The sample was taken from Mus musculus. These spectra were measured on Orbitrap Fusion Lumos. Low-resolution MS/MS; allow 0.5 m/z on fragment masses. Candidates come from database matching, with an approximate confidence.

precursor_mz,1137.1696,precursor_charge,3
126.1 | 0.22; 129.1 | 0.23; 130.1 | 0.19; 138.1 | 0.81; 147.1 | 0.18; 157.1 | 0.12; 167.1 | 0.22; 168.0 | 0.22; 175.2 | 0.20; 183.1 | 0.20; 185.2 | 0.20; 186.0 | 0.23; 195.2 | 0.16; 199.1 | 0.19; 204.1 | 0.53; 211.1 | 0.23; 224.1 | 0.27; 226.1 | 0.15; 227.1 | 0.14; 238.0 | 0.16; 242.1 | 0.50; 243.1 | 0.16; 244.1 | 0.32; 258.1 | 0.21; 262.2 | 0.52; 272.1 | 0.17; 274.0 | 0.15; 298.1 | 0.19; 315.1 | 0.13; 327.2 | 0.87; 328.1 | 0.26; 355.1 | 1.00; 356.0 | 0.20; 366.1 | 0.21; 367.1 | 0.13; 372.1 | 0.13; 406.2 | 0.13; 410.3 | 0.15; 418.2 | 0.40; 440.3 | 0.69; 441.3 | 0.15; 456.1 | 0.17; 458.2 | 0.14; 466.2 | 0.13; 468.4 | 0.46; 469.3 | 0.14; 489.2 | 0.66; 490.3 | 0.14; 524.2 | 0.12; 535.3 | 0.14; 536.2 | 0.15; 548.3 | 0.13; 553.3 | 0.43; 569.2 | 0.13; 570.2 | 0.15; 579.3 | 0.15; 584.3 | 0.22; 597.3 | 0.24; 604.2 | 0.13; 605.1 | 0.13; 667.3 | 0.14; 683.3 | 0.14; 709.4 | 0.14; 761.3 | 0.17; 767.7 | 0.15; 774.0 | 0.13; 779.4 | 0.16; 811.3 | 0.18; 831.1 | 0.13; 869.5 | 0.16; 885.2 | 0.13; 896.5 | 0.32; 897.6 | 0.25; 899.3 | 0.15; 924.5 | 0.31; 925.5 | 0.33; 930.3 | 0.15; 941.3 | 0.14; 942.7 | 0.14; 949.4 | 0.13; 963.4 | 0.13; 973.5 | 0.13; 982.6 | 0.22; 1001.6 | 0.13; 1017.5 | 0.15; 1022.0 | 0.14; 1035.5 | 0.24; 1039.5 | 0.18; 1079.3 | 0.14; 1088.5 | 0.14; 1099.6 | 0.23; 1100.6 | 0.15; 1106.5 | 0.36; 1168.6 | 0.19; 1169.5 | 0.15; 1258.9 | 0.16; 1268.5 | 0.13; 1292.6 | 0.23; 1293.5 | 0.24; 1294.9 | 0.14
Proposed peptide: IPSGILES[+79.9663]PASEANPEGHNHWASSEQDAGVDK, probability 85%; else IPSGILESPAS[+79.9663]EANPEGHNHWASSEQDAGVDK, probability 15%
These differ only in where the modification sits.
Mass error: -0.8 ppm; Source protein: GTPase-activating Rap/Ran-GAP domain-like protein 3 (Garnl3, Q3V0G7); Location: 982-1013; Neutral mass: 3408.487 Da; Order not fixed by the main ion series: I1-P2, L6-A13, N14-E16, G17-H20, S23-Q26, G29-V30
Explained peaks, assuming the first: 129.1 [y1-H2O], 147.1 [y1], 183.1 [a2], 211.1 [b2], 244.1 [y2-H2O], 262.2 [y2], 298.1 [b3], 327.2 [a4], 355.1 [b4], 356.0 [b4 M+1], 418.2 [y4], 440.3 [a5], 468.4 [b5], 469.3 [b5 M+1], 489.2 [y5], 490.3 [y5 M+1], 604.2 [y6], 779.4 [b8-H3PO4], 869.5 [y16^2+], 1035.5 [y10], 1039.5 [y19^2+], 1088.5 [y11-H2O or b31^3+], 1106.5 [y11], 1292.6 [y12]